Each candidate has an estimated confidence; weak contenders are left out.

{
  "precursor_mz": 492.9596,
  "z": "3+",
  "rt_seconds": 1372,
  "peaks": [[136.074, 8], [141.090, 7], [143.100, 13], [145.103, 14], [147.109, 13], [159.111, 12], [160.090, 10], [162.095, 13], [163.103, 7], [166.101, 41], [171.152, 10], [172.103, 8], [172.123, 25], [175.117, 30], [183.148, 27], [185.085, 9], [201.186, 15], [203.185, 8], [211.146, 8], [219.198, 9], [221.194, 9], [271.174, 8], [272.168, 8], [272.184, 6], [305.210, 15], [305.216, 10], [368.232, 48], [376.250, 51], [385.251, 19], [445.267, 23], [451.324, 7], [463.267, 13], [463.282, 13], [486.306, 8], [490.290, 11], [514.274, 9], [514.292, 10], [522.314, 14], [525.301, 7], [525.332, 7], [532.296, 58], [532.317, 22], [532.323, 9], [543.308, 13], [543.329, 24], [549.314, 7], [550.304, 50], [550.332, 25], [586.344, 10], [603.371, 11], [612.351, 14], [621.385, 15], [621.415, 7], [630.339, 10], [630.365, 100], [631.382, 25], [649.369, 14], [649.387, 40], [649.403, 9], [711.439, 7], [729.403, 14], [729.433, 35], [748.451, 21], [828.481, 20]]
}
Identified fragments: {"175.117": "y1", "183.148": "int. PI-CO", "211.146": "int. PI", "271.174": "y2-NH3", "272.168": "y5^2", "368.232": "y3-NH3", "376.250": "b1", "385.251": "y3", "445.267": "b2-H2O", "463.282": "b2", "486.306": "y4", "522.314": "a3", "532.296": "b3-H2O", "543.329": "y5", "550.304": "b3", "612.351": "y6-H2O", "621.385": "a4", "630.365": "y6", "631.382": "b4-H2O", "649.387": "b4", "729.433": "y7", "748.451": "b5", "828.481": "y8"}
Sequence: (itraq8)-ASSVVVSGTPIR
Probability: 0.99
Formula: C57[13C]7H113N18[15N]O20 | Monoisotopic mass: 1475.8614 Da | Bonds covered: 10 of 11 | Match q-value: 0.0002 | Protein: Fumarylacetoacetase (FAH, A0ABI7ZMZ2) | Position in protein: 163-174 | Observed mass: 1475.857 Da | Residues whose order the peaks leave open: P10-I11

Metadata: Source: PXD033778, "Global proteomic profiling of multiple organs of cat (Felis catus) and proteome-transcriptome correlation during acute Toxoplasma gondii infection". The sample comes from Felis catus. Sample details: time: 7 days post-infection. Digestion was done with trypsin. The instrument in this experiment was TripleTOF 5600.